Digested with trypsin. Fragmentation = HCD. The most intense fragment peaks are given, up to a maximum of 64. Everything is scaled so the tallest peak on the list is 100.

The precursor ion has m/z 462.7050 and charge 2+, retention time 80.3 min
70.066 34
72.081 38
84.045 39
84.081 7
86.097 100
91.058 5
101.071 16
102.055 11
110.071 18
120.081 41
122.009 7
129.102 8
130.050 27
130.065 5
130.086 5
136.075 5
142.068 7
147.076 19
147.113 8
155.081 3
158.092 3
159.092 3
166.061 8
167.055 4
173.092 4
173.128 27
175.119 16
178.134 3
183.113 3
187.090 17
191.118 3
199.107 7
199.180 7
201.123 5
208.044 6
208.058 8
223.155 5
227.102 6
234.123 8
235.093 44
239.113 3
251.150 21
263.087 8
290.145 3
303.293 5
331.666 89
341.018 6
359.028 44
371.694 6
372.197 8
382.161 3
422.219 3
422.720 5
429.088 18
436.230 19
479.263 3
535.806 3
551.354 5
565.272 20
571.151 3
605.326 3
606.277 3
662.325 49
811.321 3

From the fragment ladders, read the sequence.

Precursor record: m/z 462.7050 | charge 2+ | neutral mass 923.395 Da.

In the y series, reading runs from the C-terminus and begins at water plus a proton (19.018):
y1 175.119: +156.101 = R
y3 436.230: +261.111 = maybe F + N; order not shown
y4 565.272: +129.042 = E
y5 662.325: +97.053 = P
y6 811.321: +148.996 = C(+45.99)
What is left from the last y ion to MH+: 113.08 = L/I

Partial sequence: LC(+45.99)PE<gap 261.111>R. Each L may be isoleucine.

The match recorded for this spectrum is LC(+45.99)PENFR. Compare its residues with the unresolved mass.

Gap 261.111 -> NF (261.111)
Calculated mass 923.399 Da; observed 923.395 Da.

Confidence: 0.98
Assignments:
86.097: imm(L/I)
331.666: y5 2+
662.325: y5
235.093: a2
120.081: imm(F)
84.045: imm(E-H2O)
70.066: imm(P)
565.272: y4
436.230: y3
175.119: y1
102.055: imm(E)
263.087: b2
199.107: int. PE-CO
227.102: int. PE
811.321: y6
158.092: y1-NH3